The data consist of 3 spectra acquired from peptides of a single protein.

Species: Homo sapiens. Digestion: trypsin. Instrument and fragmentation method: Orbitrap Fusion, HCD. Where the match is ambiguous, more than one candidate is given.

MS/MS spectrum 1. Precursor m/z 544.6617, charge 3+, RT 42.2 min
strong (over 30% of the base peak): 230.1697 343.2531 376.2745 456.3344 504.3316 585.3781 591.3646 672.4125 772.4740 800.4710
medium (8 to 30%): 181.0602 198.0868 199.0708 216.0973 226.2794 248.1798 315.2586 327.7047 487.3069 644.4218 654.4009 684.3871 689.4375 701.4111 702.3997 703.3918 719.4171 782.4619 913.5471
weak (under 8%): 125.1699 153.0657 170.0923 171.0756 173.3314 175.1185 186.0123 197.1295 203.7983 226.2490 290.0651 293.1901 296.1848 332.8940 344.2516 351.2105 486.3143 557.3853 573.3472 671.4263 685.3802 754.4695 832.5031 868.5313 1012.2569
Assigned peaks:
y1 376.2745
y2 504.3316
y3 591.3646
y3(2+) 296.1848
y4 719.4171
y5 832.5031
b1 343.2531
b2 456.3344
b3 585.3781
b4 672.4125
b5 800.4710
b6 913.5471
y2-17 487.3069
y3-18 573.3472
y4-18 701.4111
y4-17 702.3997
y4-18(2+) 351.2105
b4-18 654.4009
b5-18 782.4619
a1 315.2586
a3 557.3853
a5 772.4740
SQ-18 internal 198.0868
SQ internal 216.0973
tag ion 230.1697
Peptide: (+229.16)-LLESQLQSQK(+229.16) (0.99)

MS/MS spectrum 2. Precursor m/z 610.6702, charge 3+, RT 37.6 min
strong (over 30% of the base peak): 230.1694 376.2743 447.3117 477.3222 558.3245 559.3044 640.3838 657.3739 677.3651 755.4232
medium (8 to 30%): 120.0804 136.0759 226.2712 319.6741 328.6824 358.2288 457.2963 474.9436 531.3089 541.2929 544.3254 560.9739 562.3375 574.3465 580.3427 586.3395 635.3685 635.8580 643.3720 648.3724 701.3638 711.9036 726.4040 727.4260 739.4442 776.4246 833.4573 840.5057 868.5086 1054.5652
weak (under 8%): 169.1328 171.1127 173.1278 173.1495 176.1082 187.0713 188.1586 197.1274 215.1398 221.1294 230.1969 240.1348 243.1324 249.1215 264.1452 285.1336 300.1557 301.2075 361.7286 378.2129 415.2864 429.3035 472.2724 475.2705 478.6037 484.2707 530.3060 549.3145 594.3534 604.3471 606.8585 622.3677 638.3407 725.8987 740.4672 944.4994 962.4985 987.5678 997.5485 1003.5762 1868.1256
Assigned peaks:
y1 376.2743
y2 447.3117
y3 562.3375
y4 677.3651
y5 776.4246
y6 833.4573
y7 962.4985
b1 358.2288
b3 472.2724
b4 559.3044
b6 755.4232
b7 868.5086
b8 997.5485
b9 1054.5652
y2-18 429.3035
y3-18 544.3254
b4-18 541.2929
b5-18 638.3407
a4 531.3089
a6 727.4260
IEG internal 300.1557
tag ion 230.1694
Peptide: (+229.16)-QGGSPVIEGVDDAK(+229.16) (0.99)

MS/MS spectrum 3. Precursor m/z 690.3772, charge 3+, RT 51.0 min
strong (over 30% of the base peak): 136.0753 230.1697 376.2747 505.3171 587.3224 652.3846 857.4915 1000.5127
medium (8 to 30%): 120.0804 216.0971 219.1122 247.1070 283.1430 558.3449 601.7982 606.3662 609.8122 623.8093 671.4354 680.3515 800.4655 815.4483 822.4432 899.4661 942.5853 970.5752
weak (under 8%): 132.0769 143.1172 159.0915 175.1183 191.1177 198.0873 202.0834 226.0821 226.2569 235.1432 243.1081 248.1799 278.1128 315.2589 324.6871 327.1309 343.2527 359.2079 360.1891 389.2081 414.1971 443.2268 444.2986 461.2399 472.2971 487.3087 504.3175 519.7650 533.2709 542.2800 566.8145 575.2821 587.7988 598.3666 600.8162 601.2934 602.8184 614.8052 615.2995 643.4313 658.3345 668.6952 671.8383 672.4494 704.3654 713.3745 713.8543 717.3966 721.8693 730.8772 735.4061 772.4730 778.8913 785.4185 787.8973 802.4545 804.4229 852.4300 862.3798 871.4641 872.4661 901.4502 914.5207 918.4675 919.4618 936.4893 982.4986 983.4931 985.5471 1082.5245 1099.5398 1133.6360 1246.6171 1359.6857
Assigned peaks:
y1 376.2747
y2 505.3171
y3 606.3662
y4 735.4061
y5 822.4432
y6 936.4893
y7 1099.5398
b1 343.2527
b2 444.2986
b3 558.3449
b4 671.4354
b5 800.4655
b6 857.4915
b7 970.5752
b8 1133.6360
y2-18 487.3087
y4-18 717.3966
y4-18(2+) 359.2079
y5-18 804.4229
y6-18 918.4675
y6-17 919.4618
y7-17 1082.5245
a1 315.2589
a4 643.4313
a5 772.4730
a7 942.5853
TN-18 internal 198.0873
NS internal 202.0834
TN internal 216.0971
YN internal 278.1128
NLEG internal 414.1971
imm. Y 136.0753
tag ion 230.1697
Peptide: (+229.16)-LTNLEGIYNSETEK(+229.16) (0.99)

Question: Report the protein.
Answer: Unconventional myosin-Va (MYO5A, Q9Y4I1).